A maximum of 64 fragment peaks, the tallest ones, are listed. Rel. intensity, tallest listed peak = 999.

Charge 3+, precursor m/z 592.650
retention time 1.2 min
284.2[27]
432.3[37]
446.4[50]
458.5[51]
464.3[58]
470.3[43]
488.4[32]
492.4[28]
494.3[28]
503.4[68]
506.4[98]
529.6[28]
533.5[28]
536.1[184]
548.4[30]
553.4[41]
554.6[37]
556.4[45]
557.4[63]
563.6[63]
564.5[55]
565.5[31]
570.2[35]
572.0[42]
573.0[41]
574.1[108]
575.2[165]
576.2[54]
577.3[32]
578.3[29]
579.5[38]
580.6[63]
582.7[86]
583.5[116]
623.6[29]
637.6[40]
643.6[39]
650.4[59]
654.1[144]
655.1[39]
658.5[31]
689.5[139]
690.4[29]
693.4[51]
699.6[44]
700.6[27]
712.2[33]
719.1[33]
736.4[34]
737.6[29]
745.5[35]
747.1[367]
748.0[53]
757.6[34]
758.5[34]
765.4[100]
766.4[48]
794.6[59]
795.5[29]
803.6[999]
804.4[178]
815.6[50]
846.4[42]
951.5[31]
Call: AVLDALNKGEDFATLAK 99%
Theoretical neutral mass: 1774.9465 Da; Neutral mass: 1774.928 Da; Order taken from the database: A1-V2, N7-K8, G9-E10, T14-K17
Fragment annotation: y15++ 803.6; y14++ 747.1; y15+++ 536.1; y12++ 654.1; y13++ 689.5; b6 583.5; y7 765.4; b10++ 506.4; y5 503.4; y6 650.4; y7 isotope 766.4; b5 470.3; y4 432.3; y9 951.5; b3 284.2

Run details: Cleaved with trypsin. Spectra were acquired on LTQ Orbitrap Velos. The fragment scans are low resolution (about ±0.5 m/z).